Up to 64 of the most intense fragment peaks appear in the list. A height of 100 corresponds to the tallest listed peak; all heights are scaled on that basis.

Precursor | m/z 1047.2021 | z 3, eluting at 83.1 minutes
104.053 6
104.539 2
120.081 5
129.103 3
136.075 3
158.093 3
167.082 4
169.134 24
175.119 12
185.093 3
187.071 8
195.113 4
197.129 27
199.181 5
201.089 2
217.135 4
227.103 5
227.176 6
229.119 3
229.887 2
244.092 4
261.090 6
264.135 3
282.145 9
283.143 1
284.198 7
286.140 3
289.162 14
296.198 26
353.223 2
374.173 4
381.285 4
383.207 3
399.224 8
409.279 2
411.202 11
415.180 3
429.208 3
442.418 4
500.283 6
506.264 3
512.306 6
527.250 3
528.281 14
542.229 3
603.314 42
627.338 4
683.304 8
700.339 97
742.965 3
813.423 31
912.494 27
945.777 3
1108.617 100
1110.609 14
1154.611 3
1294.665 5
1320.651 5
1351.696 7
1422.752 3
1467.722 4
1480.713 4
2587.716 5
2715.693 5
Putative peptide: IIGIDLGTTNSC[Carbamidomethyl]VAIMEGGEPVVIPNAEGGR, probability 0.90
Modified residues: carbamidomethylation on C12
Elemental formula: C133H223N37O46S2
Calculated mass: 3138.5689 Da
Matched intensity: 70%
Bond coverage: 11 of 30
Protein: Chaperone protein DnaK (dnaK, A0AA87TFF2)
Protein positions: 4-34
Precursor neutral mass: 3138.584 Da
Order taken from the database: I4-D5, L6-E17, G19-E20, P21-V22, P25-E28
Labelled peaks: y11 = 1108.617, y7 = 700.339, y8 = 813.423, PV internal = 197.129, y9 = 912.494, PVV internal = 296.198, PV-28 internal = 169.134, y3 = 289.162, y1 = 175.119, EG internal = 187.071, IGID internal = 399.224, y7-17 = 683.304, y14 = 1351.696, b3 = 284.198, ME internal = 261.090, immonium M = 104.053, b5 = 512.306, b2 = 227.176, EP internal = 227.103, y13 = 1294.665, a2 = 199.181, IME internal = 374.173, EGG internal = 244.092, ID internal = 229.119, GID internal = 286.140, y1-17 = 158.093, AE internal = 201.089, PVVI internal = 409.279, PNA internal = 283.143

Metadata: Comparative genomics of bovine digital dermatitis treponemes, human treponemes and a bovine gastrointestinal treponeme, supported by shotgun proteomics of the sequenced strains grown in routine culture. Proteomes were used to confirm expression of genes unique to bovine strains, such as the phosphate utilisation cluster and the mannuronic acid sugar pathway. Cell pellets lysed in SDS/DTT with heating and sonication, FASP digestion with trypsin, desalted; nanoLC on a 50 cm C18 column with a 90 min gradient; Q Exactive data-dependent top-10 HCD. Digestion was done with trypsin. Analysis was carried out on Q Exactive.